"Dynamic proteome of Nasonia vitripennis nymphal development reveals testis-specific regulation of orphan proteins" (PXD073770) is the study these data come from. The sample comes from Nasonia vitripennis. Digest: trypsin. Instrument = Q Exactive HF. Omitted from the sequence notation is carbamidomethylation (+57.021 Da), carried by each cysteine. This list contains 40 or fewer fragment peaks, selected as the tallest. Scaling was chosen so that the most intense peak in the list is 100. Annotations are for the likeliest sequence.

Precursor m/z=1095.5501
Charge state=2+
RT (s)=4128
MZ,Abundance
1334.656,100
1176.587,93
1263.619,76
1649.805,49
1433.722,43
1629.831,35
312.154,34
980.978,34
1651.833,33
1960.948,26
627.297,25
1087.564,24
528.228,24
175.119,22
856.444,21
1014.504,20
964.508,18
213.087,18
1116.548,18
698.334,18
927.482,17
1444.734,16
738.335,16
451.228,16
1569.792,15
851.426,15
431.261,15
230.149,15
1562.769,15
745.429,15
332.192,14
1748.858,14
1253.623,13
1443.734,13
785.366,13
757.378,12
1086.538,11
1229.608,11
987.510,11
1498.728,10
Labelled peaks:
mz,ion
175.119,y1 +R
451.228,y3 +EF
738.335,y6 +TAD
851.426,y7 +L
964.508,y8 +I
1176.587,y10 +PD
1263.619,y11 +S
1334.656,y12 +A
1433.722,y13 +V
1562.769,y14 +E
1649.805,y15 +S
1748.858,y16 +V
1960.948,y18 +PD
980.978,y18²⁺
230.149,b2 +TK
757.378,b7
856.444,b8 +V
927.482,b9 +A
1014.504,b10 +S
1086.538,precursor-H2O²⁺
213.087,internal PD
312.154,internal PDV
528.228,internal PDVSE
627.297,internal PDVSEV
Peptide: TKPDVSEVASPDILTADEFR (99%)
Mods: none | Elemental formula: C95H152N24O35 | Precursor mass error: +0.2 ppm | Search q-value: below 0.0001 | Neutral mass: 2189.086 Da